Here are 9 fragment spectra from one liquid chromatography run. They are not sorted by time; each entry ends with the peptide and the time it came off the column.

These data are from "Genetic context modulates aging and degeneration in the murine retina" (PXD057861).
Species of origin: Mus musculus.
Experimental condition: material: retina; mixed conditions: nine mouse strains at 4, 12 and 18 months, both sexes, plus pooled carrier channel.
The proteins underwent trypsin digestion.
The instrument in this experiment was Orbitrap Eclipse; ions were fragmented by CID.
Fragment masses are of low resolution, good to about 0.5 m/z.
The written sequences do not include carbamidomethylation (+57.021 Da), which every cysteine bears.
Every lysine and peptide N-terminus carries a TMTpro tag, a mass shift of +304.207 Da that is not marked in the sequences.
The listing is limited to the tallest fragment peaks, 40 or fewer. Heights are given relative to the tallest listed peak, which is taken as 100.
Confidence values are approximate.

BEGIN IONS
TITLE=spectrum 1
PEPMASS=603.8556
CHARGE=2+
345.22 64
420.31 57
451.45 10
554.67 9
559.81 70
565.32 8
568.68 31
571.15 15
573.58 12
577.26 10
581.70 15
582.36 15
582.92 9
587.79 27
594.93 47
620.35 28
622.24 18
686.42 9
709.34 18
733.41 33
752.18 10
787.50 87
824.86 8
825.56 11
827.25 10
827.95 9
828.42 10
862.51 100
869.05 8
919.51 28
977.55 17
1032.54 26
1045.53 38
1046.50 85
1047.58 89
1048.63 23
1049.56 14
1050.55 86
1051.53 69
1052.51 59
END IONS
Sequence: DTVIEGLR
Confidence in the match: very high, 99%
Peak labels:
mz,ion
345.22,y3
420.31,b1
594.93,p-H2O++
620.35,b3
686.42,y6
733.41,b4
787.50,y7
862.51,b5
919.51,b6
1032.54,b7
Retention time: 65.2 min

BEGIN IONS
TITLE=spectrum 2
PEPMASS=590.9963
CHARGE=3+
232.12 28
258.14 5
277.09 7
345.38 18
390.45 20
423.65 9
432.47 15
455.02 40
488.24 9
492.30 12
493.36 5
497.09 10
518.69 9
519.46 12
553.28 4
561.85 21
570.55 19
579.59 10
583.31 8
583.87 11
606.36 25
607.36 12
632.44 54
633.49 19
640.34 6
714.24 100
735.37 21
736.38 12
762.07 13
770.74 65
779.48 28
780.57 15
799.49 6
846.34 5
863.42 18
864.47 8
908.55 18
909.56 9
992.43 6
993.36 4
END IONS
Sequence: LTIFEQENFLGR
Confidence in the match: very high, 99%
Peak labels:
mz,ion
232.12,y2
345.38,y3
390.45,b4++ or a1
432.47,y7++
455.02,b5++
492.30,y4
493.36,y4 isotope
497.09,y8++
518.69,b6++
570.55,y9++
583.31,b7++
606.36,y5
607.36,y5 isotope
632.44,b3
633.49,b3 isotope
640.34,b8++
714.24,b9++
735.37,y6
736.38,y6 isotope
770.74,b10++
779.48,b4
780.57,b4 isotope
846.34,y7-NH3
863.42,y7
864.47,y7 isotope
908.55,b5
909.56,b5 isotope
992.43,y8
993.36,y8 isotope
Retention time: 115.1 min

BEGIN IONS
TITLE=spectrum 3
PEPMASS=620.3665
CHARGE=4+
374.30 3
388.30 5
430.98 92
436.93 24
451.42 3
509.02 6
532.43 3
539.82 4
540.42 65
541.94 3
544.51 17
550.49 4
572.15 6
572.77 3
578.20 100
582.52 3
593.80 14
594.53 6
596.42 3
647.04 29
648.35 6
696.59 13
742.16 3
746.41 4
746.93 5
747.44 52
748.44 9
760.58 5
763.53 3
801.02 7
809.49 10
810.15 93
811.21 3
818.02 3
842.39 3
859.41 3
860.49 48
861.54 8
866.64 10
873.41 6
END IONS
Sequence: VDEVPDGAVKPPTNK
Confidence in the match: very high, 99%
Peak labels:
mz,ion
430.98,y5++
451.42,y1
544.51,b8++
578.20,y11+++
593.80,b9++
647.04,y6++
696.59,y7++
746.41,y4-NH3
747.44,b4
748.44,b4 isotope
760.58,y9++
763.53,y4
810.15,b10++
818.02,y10++
860.49,y5
861.54,y5 isotope
866.64,y11++
Retention time: 66.7 min

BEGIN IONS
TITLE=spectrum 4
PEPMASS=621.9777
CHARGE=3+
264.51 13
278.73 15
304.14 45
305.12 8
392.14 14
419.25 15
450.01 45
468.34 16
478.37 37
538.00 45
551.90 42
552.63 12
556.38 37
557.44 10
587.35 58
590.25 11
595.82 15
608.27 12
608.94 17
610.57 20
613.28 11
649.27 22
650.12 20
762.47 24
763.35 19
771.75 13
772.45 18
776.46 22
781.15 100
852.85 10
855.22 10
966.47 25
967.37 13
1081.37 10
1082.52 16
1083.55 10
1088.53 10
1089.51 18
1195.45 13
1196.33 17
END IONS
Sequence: GGHINDGFLTEDER
Confidence in the match: very high, 99%
Peak labels:
mz,ion
278.73,b3++
304.14,y2
419.25,y3 or b2
450.01,b6++
478.37,b7++
551.90,b8++
556.38,b3
557.44,b3 isotope
608.27,b9++
649.27,y5
762.47,y6
781.15,b12++
966.47,y8
967.37,y8 isotope
1081.37,y9
1195.45,y10
Retention time: 55.7 min

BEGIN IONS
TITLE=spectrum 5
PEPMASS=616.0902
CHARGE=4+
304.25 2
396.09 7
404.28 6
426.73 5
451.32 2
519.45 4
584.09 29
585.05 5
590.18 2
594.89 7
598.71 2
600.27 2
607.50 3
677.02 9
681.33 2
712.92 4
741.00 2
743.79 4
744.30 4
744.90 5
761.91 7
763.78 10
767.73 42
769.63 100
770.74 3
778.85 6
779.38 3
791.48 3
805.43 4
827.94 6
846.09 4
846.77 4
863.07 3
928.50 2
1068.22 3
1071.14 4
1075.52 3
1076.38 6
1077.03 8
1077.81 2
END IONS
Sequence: KDEQEGETEAERK
Confidence in the match: very high, 99%
Peak labels:
mz,ion
304.25,y2++
404.28,y4++
451.32,y1
519.45,y6++
584.09,y7++
607.50,y2
677.02,y9++
712.92,b7++
741.00,y10++
763.78,b8++
805.43,y11++
827.94,b9++
863.07,y12++
Retention time: 34.3 min

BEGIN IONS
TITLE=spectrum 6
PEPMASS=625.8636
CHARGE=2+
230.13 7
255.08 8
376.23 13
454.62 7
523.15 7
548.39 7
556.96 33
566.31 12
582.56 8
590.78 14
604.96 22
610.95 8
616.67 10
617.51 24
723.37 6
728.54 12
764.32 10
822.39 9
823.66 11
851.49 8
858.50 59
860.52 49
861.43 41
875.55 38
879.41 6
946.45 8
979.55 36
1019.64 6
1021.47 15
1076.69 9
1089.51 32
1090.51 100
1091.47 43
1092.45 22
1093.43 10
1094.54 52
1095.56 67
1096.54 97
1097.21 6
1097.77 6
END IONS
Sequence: AFSIQGAPR
Confidence in the match: very high, 99%
Peak labels:
mz,ion
255.08,y2-NH3
376.23,b1
523.15,b2
582.56,a3
723.37,b4
728.54,y7
823.66,a5
851.49,b5
875.55,y8
979.55,b7
1076.69,b8
Retention time: 62.3 min

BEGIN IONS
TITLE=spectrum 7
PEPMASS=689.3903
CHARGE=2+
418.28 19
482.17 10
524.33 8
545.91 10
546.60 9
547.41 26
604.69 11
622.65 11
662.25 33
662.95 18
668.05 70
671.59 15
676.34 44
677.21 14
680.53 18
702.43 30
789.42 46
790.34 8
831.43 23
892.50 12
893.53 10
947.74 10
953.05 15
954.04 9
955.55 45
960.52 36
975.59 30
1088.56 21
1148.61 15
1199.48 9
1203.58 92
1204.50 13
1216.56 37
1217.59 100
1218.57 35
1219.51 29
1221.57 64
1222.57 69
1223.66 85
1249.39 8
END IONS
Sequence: LEELWLDR
Confidence in the match: very high, 99%
Peak labels:
mz,ion
418.28,b1
547.41,b2
676.34,b3
677.21,b3 isotope
680.53,p-H2O++
702.43,y5
789.42,b4
790.34,b4 isotope
831.43,y6
960.52,y7
975.59,b5
1088.56,b6
1203.58,b7
1204.50,b7 isotope
Retention time: 105.6 min

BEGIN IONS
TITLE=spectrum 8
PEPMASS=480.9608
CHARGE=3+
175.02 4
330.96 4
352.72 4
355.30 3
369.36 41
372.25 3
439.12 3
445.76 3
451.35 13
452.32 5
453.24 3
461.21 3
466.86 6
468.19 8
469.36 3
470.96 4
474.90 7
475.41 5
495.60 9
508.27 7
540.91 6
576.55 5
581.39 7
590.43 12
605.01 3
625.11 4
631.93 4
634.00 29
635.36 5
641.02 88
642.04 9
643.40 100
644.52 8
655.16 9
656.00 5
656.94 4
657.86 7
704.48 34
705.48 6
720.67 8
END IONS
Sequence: YIRPVFVSR
Confidence in the match: very high, 99%
Peak labels:
mz,ion
175.02,y1
352.72,y6++
369.36,b3++
468.19,b1
469.36,b1 isotope
508.27,y4
540.91,b6++
581.39,b2
590.43,b7++
634.00,b8++
704.48,y6
705.48,y6 isotope
Retention time: 64.1 min

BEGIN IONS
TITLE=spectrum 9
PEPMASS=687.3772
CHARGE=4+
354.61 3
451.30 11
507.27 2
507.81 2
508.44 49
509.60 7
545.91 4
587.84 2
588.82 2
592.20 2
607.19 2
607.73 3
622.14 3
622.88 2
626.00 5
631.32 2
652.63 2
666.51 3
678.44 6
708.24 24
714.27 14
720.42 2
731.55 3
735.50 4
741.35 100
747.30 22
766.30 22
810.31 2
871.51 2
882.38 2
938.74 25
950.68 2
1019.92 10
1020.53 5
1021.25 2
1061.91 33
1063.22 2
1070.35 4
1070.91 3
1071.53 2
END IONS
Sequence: FGIICMEDLIHEIYTVGK
Confidence in the match: very high, 99%
Peak labels:
mz,ion
451.30,y1
508.44,y2
509.60,y2 isotope
626.00,y8++
708.24,y4
735.50,b4
938.74,b13++
1019.92,b14++
1061.91,b15-H2O++
1063.22,y15++
1070.91,b15++
Retention time: 152.1 min